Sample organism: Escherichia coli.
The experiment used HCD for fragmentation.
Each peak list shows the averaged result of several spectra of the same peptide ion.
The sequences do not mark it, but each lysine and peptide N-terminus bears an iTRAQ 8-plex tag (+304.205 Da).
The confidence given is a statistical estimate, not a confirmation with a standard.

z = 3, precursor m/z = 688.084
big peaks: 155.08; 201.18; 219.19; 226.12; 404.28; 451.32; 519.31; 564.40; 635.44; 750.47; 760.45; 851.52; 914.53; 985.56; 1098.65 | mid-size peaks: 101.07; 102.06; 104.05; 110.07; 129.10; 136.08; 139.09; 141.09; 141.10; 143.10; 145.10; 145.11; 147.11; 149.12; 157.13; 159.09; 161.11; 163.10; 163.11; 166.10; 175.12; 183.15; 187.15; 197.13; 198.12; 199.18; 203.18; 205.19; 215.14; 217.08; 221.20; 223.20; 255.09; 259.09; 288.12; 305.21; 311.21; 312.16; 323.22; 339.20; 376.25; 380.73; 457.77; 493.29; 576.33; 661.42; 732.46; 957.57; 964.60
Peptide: VN(deam)GIAPGAILTDALK
Confidence: 99%
Monoisotopic mass: 2061.2295 Da
Matched intensity: 60%
Residues whose order the peaks leave open: I4-A5, P6-G7
Marked peaks: 155.08 PG internal, 187.15 LT-CO internal, 197.13 LT-H2O internal, 215.14 LT internal, 217.08 TD internal, 226.12 APG internal, 288.12 TDA internal, 305.21 whole tag, 339.20 GIAP internal, 404.28 b1, 451.32 y1, 519.31 b2, 564.40 y2, 576.33 b3, 635.44 y3, 732.46 y4-H2O, 750.47 y4, 760.45 b5, 851.52 y5, 914.53 b7, 957.57 a8, 964.60 y6, 985.56 b8, 1098.65 b9